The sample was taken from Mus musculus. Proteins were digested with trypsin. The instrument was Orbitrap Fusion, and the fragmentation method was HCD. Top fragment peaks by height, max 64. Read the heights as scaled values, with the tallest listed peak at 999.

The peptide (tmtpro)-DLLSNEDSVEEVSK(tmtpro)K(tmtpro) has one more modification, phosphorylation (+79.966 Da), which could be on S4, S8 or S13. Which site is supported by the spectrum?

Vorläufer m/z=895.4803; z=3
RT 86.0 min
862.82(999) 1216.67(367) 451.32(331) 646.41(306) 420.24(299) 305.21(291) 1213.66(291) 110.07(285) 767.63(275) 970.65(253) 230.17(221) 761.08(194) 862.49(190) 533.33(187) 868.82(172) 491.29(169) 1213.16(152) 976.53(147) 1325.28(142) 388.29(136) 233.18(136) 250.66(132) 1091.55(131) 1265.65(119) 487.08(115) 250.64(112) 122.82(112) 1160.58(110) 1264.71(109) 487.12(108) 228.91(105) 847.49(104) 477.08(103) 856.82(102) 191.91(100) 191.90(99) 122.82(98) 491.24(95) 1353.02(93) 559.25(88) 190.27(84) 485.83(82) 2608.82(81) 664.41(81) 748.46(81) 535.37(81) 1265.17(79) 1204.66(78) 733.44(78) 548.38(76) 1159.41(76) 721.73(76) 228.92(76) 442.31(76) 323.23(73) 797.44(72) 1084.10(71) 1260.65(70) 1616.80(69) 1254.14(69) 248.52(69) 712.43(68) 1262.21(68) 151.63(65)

Placement on S8 fits b5 at 847.49, b6 at 976.53 and b7 at 1091.55; placement on S4 does not. The assignment to S8 agrees with y3++ at 485.83, y6++ at 664.41 and y3 at 970.65, while the assignment to S13 does not. It sits on S8: (tmtpro)-DLLSNEDS(ph)VEEVSK(tmtpro)K(tmtpro).

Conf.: 99%
Peak labels:
- 305.21: cleaved tag
- 420.24: b1
- 442.31: y2++
- 451.32: y1
- 485.83: y3++
- 533.33: b2
- 535.37: y4++
- 646.41: b3
- 664.41: y6++
- 733.44: b4
- 748.46: y8-H3PO4++
- 797.44: y8++
- 847.49: b5
- 862.82: p-H3PO4+++
- 970.65: y3
- 976.53: b6
- 1084.10: y14-H3PO4++
- 1091.55: b7
- 1160.58: b8-H3PO4
- 1616.80: b12-H3PO4